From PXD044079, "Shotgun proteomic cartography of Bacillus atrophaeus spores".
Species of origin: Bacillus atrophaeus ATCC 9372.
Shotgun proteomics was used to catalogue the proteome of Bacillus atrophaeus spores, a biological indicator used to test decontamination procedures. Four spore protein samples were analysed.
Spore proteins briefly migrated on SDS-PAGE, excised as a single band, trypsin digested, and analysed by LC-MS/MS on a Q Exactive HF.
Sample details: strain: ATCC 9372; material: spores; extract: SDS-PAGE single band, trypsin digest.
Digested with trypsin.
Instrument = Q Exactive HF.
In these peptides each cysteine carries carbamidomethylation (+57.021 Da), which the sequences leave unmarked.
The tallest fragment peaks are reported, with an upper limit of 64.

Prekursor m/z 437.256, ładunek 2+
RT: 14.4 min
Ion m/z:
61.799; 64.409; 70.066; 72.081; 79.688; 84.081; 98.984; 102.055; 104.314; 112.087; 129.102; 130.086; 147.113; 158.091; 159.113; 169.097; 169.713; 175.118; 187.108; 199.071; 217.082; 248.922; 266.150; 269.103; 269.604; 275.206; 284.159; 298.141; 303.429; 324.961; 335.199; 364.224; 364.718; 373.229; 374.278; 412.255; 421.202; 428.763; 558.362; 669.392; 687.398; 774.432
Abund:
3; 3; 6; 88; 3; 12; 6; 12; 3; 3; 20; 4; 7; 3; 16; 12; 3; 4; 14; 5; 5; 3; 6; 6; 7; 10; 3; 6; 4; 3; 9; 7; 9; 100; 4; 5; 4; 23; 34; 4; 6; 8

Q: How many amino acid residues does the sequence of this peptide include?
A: The peptide has 8 residues.

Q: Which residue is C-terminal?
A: Lysine (K)

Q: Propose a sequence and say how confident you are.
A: VSEPSVKK, 99%

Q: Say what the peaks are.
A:
imm. P 70.066
imm. V 72.081
imm. K-NH3 84.081
imm. E 102.055
y1-H2O 129.102
y1-NH3 130.086
y1 147.113
a2 159.113
b2-H2O 169.097
b2 187.108
SE-H2O internal 199.071
SE internal 217.082
PSV-H2O internal 266.150
y2 275.206
PSV internal 284.159
b3-H2O 298.141
y6-H2O++ 335.199
y3 374.278
PSVK internal 412.255
y5 558.362
y6-H2O 669.392
y6 687.398
y7 774.432

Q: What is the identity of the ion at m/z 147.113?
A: That peak, m/z 147.113, is y1: the last residue (K), charge 1+.